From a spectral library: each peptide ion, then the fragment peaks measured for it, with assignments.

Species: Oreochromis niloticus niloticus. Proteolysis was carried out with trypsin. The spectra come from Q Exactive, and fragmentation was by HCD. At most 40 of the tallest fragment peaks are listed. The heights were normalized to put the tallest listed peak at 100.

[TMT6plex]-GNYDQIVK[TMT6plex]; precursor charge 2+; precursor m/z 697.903
	100.097 Th / 3
	101.071 Th / 3 "immonium Q"
	102.055 Th / 5
	110.071 Th / 36
	115.087 Th / 4
	120.081 Th / 12
	136.075 Th / 10 "immonium Y"
	141.102 Th / 5
	158.092 Th / 4
	159.092 Th / 4
	169.097 Th / 6
	173.149 Th / 5
	175.119 Th / 9
	176.159 Th / 5
	186.153 Th / 6
	188.160 Th / 9
	230.170 Th / 100 "intact tag"
	240.134 Th / 5
	243.098 Th / 7
	248.180 Th / 60
	273.212 Th / 4
	287.192 Th / 4 "b1"
	301.207 Th / 6
	342.166 Th / 4
	343.254 Th / 6
	376.275 Th / 43 "y1"
	401.235 Th / 6 "b2"
	415.251 Th / 4
	475.344 Th / 8 "y2"
	544.367 Th / 3
	562.356 Th / 3
	564.298 Th / 3 "b3"
	679.325 Th / 19 "b4"
	689.391 Th / 4 "precursor-NH3++"
	716.485 Th / 7 "y4"
	807.385 Th / 9 "b5"
	920.463 Th / 7 "b6"
	1235.665 Th / 4
	1236.666 Th / 9
	1237.676 Th / 15
How sure: firm

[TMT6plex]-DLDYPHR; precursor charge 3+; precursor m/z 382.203
	102.056 Th / 3
	110.072 Th / 18 "immonium H"
	112.088 Th / 3 "immonium R-NH3"
	116.071 Th / 3
	119.050 Th / 7
	120.081 Th / 6
	136.076 Th / 100 "immonium Y"
	148.061 Th / 4
	156.077 Th / 4
	156.593 Th / 2 "y2++"
	158.093 Th / 5 "y1-NH3"
	166.061 Th / 3
	175.119 Th / 36 "y1"
	199.181 Th / 3
	205.120 Th / 14 "y3++"
	230.171 Th / 20 "intact tag"
	235.119 Th / 9 "int. PH"
	248.181 Th / 3
	252.146 Th / 3
	273.213 Th / 4
	295.152 Th / 4 "y2-NH3"
	312.179 Th / 19 "y2"
	322.163 Th / 2
	325.169 Th / 4
	329.239 Th / 5
	339.213 Th / 2
	345.198 Th / 21 "b1"
	376.276 Th / 17
	392.205 Th / 3 "y3-NH3"
	409.232 Th / 36 "y3"
	430.287 Th / 6 "a2"
	451.232 Th / 2
	458.282 Th / 15 "b2"
	501.324 Th / 4
	539.340 Th / 5
	552.279 Th / 5
	572.298 Th / 3 "y4"
	573.310 Th / 53 "b3"
	649.333 Th / 3
	736.373 Th / 2 "b4"
How sure: firm